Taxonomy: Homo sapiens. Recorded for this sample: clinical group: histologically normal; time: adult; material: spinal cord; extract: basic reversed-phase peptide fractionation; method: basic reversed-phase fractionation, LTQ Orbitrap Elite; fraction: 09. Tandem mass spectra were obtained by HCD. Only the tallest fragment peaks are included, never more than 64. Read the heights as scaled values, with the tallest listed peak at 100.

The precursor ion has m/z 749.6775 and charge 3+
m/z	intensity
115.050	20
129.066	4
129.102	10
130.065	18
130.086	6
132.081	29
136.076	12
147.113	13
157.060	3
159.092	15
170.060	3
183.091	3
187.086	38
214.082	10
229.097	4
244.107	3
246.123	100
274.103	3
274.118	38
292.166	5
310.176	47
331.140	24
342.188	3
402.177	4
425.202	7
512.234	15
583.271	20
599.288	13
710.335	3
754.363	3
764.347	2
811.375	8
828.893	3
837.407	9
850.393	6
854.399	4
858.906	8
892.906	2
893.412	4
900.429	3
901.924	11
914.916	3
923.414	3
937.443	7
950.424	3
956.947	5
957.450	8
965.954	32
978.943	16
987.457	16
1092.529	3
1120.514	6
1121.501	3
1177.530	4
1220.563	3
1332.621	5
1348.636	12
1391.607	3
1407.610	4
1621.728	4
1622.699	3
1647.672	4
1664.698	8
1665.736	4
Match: SWGAEGQ[Deamidated]RPGFGYGGRASDYK
Estimated confidence: low
Not ruled out: SWGAEGQRPGFGYGGR[Deamidated]ASDYK (low)
Source protein: Myelin basic protein (MBP, P02686)
Species: Homo sapiens
Peak identities for the leading candidate: a2+ 246.123, y2+ 310.176, b2+ 274.118, b3+ 331.140, y5+ 583.271, internal GG 115.050, y19-NH3++ 978.943, y19++ 987.457, y4+ 512.234, immonium W 159.092, y1+ 147.113, immonium Y 136.076, y1-H2O+ 129.102, y16++ 858.906, y3+ 425.202, y1-NH3+ 130.086, y16-NH3++ 850.393, y2-H2O+ 292.166, internal GA 129.066, b4+ 402.177, y17-NH3++ 914.916, internal ASD 274.103, y11+ 1220.563, internal WG 244.107, internal GGRA 342.188